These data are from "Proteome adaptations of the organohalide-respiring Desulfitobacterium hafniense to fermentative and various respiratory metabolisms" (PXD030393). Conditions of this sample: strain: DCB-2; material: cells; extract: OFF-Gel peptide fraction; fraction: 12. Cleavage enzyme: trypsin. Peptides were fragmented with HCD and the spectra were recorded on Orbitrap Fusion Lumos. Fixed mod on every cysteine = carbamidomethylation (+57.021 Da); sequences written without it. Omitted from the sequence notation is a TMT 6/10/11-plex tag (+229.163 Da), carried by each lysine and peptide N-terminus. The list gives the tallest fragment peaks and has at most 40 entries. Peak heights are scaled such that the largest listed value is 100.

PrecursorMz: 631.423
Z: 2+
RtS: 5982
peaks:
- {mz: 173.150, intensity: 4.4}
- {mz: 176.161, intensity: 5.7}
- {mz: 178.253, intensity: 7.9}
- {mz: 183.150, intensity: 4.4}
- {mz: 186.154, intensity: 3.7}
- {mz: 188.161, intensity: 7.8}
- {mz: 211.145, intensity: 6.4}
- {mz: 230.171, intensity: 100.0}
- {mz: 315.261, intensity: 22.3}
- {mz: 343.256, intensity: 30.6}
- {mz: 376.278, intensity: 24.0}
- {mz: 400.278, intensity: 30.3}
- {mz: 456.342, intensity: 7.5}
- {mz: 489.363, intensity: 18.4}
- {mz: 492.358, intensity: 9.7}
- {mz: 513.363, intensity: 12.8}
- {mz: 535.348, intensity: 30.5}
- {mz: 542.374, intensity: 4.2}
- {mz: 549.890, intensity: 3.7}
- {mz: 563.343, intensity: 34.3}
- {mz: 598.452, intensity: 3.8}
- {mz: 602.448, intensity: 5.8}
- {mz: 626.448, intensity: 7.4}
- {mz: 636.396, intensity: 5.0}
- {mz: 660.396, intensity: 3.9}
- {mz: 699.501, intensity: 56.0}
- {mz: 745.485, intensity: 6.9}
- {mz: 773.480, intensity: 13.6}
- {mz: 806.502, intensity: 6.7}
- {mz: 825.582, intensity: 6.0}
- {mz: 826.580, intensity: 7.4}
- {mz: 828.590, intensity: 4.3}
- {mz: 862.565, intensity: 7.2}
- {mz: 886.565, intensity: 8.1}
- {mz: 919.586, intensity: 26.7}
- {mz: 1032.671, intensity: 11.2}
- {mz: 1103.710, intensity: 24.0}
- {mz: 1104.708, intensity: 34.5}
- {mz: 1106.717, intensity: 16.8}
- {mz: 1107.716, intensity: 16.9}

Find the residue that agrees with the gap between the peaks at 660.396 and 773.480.
Here the gap is 113.084, a match for leucine or isoleucine (L/I) with its residue mass of 113.084.

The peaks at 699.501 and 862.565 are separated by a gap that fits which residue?
The distance between the peaks is 163.064, which fits the residue mass of tyrosine (Y), 163.063.

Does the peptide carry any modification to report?
The answer is no.

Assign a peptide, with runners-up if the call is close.
LGYPLLK
Certainty: 0.99
Alternative assignments: none in contention

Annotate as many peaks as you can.
230.171 is cleaved tag, 699.501 is y4+, 563.343 is b3+, 343.256 is b1+, 535.348 is a3+, 400.278 is b2+, 919.586 is y6+, 376.278 is y1+, 315.261 is a1+, 489.363 is y2+, 773.480 is b5+, 886.565 is b6+, 862.565 is y5+, 745.485 is a5+, 211.145 is internal-PL, 602.448 is y3+, 183.150 is internal-PL-CO, 660.396 is b4+

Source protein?
Glycine--tRNA ligase alpha subunit (glyQ, B8FUJ1), residues 282 to 288.

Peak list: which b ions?
b1, b2, b3, b4, b5 and b6.

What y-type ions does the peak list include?
y1, y2, y3, y4, y5 and y6.